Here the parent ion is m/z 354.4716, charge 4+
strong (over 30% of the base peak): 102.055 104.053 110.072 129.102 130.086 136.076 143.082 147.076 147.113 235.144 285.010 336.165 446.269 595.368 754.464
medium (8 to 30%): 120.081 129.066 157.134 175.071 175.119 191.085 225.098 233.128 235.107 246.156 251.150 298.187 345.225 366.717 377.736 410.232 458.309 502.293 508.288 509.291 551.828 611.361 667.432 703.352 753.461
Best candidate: ALKVALSHHLVAR - secure
PTMs: none; Elemental formula: C64H111N21O15; Precursor mass error: +0.3 ppm; Share of listed intensity explained: 27%; Bonds covered: 9 of 12; Observed mass: 1413.857 Da; Residues the ladder does not order: A1-K3, A5-L6
Annotation:
Imm-H	110.07
a2	157.13
y1	175.12
y2	246.16
y5++	298.19
y3	345.23
y6++	366.72
y7++	410.23
y4	458.31
y9++	502.29
y10++	551.83
y5	595.37

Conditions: Species listed for the study: Homo sapiens and Mus musculus. The peptides result from digestion with trypsin. Instrument used: Q Exactive.